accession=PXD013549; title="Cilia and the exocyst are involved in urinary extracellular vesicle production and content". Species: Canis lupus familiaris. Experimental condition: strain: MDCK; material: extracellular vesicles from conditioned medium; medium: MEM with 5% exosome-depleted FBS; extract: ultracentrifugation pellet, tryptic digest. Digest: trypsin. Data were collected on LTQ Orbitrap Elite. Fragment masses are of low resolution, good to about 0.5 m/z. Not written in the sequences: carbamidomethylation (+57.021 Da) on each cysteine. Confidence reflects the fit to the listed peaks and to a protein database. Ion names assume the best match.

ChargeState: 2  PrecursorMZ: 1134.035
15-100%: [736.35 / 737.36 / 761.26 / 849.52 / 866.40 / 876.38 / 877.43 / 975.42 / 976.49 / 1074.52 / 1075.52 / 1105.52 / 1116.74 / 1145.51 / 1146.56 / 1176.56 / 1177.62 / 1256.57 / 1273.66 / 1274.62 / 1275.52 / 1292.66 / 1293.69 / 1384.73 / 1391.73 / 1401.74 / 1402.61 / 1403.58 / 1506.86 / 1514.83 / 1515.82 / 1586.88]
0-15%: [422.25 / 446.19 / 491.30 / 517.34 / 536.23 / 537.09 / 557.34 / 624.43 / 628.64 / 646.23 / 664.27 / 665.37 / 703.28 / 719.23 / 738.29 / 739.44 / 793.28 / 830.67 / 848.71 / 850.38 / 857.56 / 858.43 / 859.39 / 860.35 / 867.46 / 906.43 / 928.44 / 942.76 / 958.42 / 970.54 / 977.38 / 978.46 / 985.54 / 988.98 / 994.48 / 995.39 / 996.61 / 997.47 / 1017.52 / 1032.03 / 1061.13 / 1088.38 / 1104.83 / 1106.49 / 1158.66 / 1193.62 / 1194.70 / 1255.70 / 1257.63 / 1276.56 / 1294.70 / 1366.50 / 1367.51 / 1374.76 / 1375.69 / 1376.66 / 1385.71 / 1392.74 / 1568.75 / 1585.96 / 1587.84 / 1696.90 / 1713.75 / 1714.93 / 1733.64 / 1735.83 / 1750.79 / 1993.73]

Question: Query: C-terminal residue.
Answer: Lysine (K)

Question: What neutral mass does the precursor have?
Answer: Using (m/z − 1.00728) × 2, the mass is 2266.055 Da.

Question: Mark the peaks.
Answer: y4 (446.19), y5 (517.34), y6 (646.23), y7 (761.26), y8 (876.38), y9 (975.42), y10 (1074.52), y11 (1145.51), y12 (1273.66), y13 (1401.74), y14 (1514.83), y16 (1713.75), y16++ (857.56), y18++ (996.61), b7 (866.40), b8 (994.48), b10 (1193.62), b11 (1292.66), b12 (1391.73), b13 (1506.86), b15 (1750.79), y8-H2O (858.43), y8-NH3 (859.39), y9-NH3 (958.42), y12-H2O (1255.70), y12-NH3 (1256.57), y15-NH3 (1568.75), y16-NH3 (1696.90), b3-NH3 (422.25), b4-H2O (536.23), b5-H2O (664.27), b5-NH3 (665.37), b6-NH3 (736.35), b7-NH3 (849.52), b9-NH3 (1105.52), b10-NH3 (1176.56), b12-NH3 (1374.76), b7-NH3 13C (850.38), b7 13C (867.46), y8 13C (877.43), y9 13C (976.49), b8 13C (995.39), y10 13C (1075.52), b9-NH3 13C (1106.49), y11 13C (1146.56), b10-NH3 13C (1177.62), b10 13C (1194.70), y12-NH3 13C (1257.63), b11 13C (1293.69), b12 13C (1392.74), y13 13C (1402.61), y14 13C (1515.82), y16 13C (1714.93)

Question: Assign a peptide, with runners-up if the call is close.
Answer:
1. QFYDQALQQAVVDDEANNAK 99%

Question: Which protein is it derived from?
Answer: Tetraspanin (A0A8C0NNR9), residues 430 to 449; the same sequence is also encoded elsewhere (other genes: 2).

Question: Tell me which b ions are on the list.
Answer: b7, b8, b10, b11, b12, b13 and b15.

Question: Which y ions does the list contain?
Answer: y4, y5, y6, y7, y8, y9, y10, y11, y12, y13, y14, y16 and y18.